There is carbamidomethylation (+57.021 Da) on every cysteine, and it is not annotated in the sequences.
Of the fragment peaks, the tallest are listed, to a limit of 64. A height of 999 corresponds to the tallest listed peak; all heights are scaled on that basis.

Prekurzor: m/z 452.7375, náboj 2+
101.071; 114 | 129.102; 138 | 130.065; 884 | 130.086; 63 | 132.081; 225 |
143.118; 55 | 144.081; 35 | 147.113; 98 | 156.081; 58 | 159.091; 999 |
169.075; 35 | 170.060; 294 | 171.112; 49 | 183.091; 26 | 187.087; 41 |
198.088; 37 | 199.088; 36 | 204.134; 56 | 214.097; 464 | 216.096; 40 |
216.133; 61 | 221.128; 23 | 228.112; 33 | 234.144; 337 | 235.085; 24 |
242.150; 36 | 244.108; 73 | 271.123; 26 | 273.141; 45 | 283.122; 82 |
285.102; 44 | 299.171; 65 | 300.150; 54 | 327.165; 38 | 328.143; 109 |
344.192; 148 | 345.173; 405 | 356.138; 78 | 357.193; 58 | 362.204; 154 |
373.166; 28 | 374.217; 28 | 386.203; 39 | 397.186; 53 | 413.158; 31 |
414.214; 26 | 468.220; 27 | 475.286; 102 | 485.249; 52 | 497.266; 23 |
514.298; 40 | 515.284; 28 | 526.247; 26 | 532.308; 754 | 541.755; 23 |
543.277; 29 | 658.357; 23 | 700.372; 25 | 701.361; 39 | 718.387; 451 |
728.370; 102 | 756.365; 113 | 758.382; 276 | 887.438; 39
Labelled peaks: 147.113 y1 +K, 234.144 y2 +S, 362.204 y3 +Q, 475.286 y4 +L, 532.308 y5 +G, 718.387 y6 +W, 373.166 b2 +WW, 129.102 y1-H2O, 130.086 y1-NH3, 216.133 y2-H2O, 344.192 y3-H2O, 514.298 y5-H2O, 515.284 y5-NH3, 700.372 y6-H2O, 701.361 y6-NH3, 345.173 a2, 143.118 int GL-CO, 171.112 int GL, 198.088 int QS-H2O, 216.096 int QS, 242.150 int LQ, 244.108 int WG, 299.171 int GLQ, 357.193 int WGL, 386.203 int GLQS, 485.249 int WGLQ, 101.071 imm(Q), 159.091 imm(W)
ID: WWGLQSK 0.99
Elemental formula: C44H61N11O10
Error: +0.2 ppm
Backbone bonds with an ion: 6 of 6
Residues whose order the peaks leave open: none

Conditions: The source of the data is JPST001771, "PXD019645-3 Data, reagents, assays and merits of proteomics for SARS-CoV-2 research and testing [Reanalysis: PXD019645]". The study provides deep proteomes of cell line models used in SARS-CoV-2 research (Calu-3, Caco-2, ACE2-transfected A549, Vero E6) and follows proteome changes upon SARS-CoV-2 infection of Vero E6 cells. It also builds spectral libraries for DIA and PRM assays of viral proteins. Sample conditions: material: cells. Enzyme used for proteolysis: trypsin. Instrument | Orbitrap Fusion Lumos.